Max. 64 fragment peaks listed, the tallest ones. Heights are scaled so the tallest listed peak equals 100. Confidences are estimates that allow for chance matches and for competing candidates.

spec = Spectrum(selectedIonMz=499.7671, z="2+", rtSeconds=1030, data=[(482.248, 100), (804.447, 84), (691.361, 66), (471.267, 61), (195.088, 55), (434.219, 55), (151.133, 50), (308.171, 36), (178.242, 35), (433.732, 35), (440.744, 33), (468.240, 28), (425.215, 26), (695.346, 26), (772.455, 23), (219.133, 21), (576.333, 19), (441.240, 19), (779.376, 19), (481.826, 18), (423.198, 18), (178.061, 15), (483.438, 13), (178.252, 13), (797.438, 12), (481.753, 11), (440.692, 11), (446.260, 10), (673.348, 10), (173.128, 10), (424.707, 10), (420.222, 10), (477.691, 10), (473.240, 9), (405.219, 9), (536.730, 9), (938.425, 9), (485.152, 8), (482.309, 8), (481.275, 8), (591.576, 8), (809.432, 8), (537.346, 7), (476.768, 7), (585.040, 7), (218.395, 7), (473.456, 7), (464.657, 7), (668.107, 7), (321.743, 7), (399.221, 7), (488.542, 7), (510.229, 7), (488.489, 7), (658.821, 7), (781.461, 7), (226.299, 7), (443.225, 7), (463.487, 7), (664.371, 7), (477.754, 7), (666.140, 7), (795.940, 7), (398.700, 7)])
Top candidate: GHIDSGKTAL - 99%
PTMs: none
Formula: C42H71N13O15
Precursor error: +0.4 ppm
Protein: Selenocysteine-specific elongation factor (EEFSEC, P57772)
Location: 14-23
Order not shown by the fragments: G1-H2, G6-K7
Ions assigned:
m/z 576.333: y6+
m/z 691.361: y7+
m/z 804.447: y8+
m/z 195.088: b2+
m/z 308.171: b3+
m/z 423.198: b4+
m/z 510.229: b5+
m/z 695.346: b7+
m/z 398.700: b8++
m/z 434.219: b9++
m/z 673.348: y7-H2O+
m/z 425.215: b9-H2O++

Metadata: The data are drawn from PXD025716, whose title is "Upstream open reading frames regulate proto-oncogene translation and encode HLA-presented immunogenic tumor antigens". The sample was obtained from Homo sapiens. Protease treatment was omitted before the peptides were measured. Spectra were acquired by CID fragmentation.